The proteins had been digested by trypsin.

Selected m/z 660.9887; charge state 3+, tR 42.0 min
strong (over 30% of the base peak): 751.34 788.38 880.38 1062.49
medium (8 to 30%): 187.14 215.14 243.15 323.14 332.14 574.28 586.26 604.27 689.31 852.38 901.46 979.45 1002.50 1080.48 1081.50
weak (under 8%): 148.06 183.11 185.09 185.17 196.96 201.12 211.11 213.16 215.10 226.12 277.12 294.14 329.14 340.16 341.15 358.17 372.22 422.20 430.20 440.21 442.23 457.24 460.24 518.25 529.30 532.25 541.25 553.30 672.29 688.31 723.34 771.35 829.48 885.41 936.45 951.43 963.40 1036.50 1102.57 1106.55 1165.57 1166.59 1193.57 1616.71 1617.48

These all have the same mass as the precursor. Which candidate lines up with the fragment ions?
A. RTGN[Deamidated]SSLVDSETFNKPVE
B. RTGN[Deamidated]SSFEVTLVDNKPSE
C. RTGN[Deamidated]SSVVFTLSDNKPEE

Chosen: B (RTGN[Deamidated]SSFEVTLVDNKPSE). Totals of matched b and y ions: 3 for A, 15 for B and 3 for C.

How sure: 95%
Annotation: 148.06 [y1+]; 183.11 [int. VT-H2O]; 185.09 [int. PS]; 185.17 [int. LV-CO]; 187.14 [int. TL-CO]; 201.12 [int. VT]; 213.16 [int. LV]; 215.10 [int. VD]; 215.14 [int. TL]; 243.15 [int. NK]; 277.12 [int. FE]; 329.14 [int. VDN]; 332.14 [y3+]; 358.17 [int. DNK]; 430.20 [b4+]; 442.23 [y4-H2O+]; 457.24 [int. VDNK]; 460.24 [y4+]; 574.28 [y5+]; 586.26 [b6-H2O+]; 604.27 [b6+]; 672.29 [y6-NH3+]; 689.31 [y6+]; 723.34 [a7+]; 751.34 [b7+]; 771.35 [y7-NH3+]; 788.38 [y7+]; 852.38 [a8+]; 880.38 [b8+]; 901.46 [y8+]; 979.45 [b9+]; 1002.50 [y9+]; 1062.49 [b10-H2O+]; 1080.48 [b10+]; 1193.57 [b11+]